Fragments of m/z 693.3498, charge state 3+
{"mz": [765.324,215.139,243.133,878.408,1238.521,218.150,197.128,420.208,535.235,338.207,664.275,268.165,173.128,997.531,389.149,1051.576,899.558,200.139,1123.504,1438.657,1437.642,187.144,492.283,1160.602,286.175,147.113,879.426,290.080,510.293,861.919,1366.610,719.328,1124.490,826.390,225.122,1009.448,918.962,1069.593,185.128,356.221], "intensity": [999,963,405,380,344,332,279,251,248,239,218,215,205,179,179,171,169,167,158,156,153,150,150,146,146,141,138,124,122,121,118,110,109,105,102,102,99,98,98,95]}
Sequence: ELLATIAKDNMITEDSDAK 99%
PTMs: none; Monoisotopic mass: 2077.0249 Da; Error: +1.3 ppm; Bond coverage: 14 of 18; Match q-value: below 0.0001; Order not shown by the fragments: E1-L2, T5-I6, D9-N10, S16-D17
Peak assignments: 147.113 = y1; 218.150 = y2; 420.208 = y4; 535.235 = y5; 664.275 = y6; 765.324 = y7; 878.408 = y8; 1009.448 = y9; 1238.521 = y11; 1366.610 = y12; 1437.642 = y13; 719.328 = y13^2+; 826.390 = y15^2+; 861.919 = y16^2+; 243.133 = b2; 356.221 = b3; 1069.593 = b10; 200.139 = y2-H2O; 225.122 = b2-H2O; 338.207 = b3-H2O; 510.293 = b5-H2O; 1051.576 = b10-H2O; 215.139 = a2; 185.128 = int. LA; 268.165 = int. LAT-H2O; 286.175 = int. LAT; 1438.657 = y13 isotope

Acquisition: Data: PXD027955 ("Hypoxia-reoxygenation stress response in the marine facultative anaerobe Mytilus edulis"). This sample is of Mytilus edulis origin. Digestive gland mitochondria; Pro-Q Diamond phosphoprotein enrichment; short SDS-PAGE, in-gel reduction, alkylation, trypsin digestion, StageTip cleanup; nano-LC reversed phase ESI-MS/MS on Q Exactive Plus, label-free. The sample: material: digestive gland mitochondria; extract: phosphoprotein enrichment; treatment: hypoxia-reoxygenation (10 min anoxia, 15 min reoxygenation). The proteins underwent trypsin digestion.